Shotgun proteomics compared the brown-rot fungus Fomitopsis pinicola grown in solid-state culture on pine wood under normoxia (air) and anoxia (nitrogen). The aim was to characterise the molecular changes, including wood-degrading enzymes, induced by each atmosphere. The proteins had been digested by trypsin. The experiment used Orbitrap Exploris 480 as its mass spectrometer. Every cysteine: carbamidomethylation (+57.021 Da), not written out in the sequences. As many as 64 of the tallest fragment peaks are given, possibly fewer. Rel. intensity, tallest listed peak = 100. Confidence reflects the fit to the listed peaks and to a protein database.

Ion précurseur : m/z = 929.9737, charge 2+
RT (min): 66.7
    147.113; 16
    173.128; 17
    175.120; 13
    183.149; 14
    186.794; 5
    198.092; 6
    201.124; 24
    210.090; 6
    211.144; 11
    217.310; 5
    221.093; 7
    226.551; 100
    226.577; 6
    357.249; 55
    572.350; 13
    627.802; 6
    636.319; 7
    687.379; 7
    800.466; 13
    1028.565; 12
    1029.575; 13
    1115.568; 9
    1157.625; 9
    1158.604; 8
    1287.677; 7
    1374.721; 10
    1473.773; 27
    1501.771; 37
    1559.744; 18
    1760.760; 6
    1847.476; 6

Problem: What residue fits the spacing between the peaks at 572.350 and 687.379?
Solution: That is a gap of 115.029, so it matches aspartate (D) (residue mass 115.027).

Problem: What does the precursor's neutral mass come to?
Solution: In daltons, 1857.933, from (m/z − 1.00728) × 2.

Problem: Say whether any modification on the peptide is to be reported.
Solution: None to report.

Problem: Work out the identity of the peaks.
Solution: y1 +R 175.120; y5 572.350; y6 +D 687.379; y7 +I 800.466; y9 +VE 1028.565; y10 +E 1157.625; y14 1559.744; b2 +SI 201.124; a2 173.128; y9 13C 1029.575

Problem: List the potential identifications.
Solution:
1) SIVGSEEEVEIDGQLVR	almost certain

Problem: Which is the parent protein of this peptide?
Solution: Septin-type G domain-containing protein (FOMPIDRAFT_1021904, S8EGC6, Fomitopsis schrenkii), residues 220 to 236.

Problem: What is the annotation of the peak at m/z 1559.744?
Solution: mz=1559.744; ion=y14; description=the last 14 residues (GSEEEVEIDGQLVR), charge 1+

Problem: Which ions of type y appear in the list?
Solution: y1, y5, y6, y7, y9, y10 and y14.